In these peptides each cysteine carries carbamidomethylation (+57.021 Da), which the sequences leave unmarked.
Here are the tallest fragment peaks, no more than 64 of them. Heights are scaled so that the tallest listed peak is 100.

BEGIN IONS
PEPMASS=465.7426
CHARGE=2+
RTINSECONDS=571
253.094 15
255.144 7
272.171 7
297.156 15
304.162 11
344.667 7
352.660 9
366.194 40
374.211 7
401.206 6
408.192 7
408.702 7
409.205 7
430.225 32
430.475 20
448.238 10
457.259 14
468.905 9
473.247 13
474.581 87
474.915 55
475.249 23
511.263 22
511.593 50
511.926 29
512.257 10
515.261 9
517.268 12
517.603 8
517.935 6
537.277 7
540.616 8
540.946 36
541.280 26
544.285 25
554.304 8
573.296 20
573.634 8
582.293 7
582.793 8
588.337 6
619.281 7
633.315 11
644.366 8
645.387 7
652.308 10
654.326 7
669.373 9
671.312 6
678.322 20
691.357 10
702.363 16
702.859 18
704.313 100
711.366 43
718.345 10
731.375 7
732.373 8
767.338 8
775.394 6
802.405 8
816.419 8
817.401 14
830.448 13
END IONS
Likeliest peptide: IICASNPR (99%)
PTMs: only the fixed ones; Calculated mass: 929.4753 Da; Matched intensity: 17%; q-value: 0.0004; Taxon: Myxococcus xanthus
Annotation: y2 (272.171), y4 (473.247), y5 (544.285), y6 (704.313), y6(2+) (352.660), y7 (817.401), y7(2+) (409.205), y2-NH3 (255.144)

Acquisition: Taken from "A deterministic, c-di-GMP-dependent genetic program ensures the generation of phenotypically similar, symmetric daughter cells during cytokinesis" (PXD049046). Sample from Myxococcus xanthus. The study asks how the diguanylate cyclase DmxA is recruited to the cell division site in Myxococcus xanthus and how its cytokinesis-timed c-di-GMP burst yields phenotypically similar daughter cells. Proximity labelling with miniTurbo-tagged baits (DmxA, FtsK) versus an sfGFP-miniTurbo control was used in cephalexin-treated cells to find divisome partners. Sample details: material: cells; treatment: biotin 100 µM and cephalexin 35 µg/ml; time: 4 h; medium: 1% CTT liquid medium; extract: streptavidin enrichment of biotinylated proteins, on-bead tryptic digest. The digest was prepared with trypsin. Data were collected with HCD fragmentation on Orbitrap Exploris 480.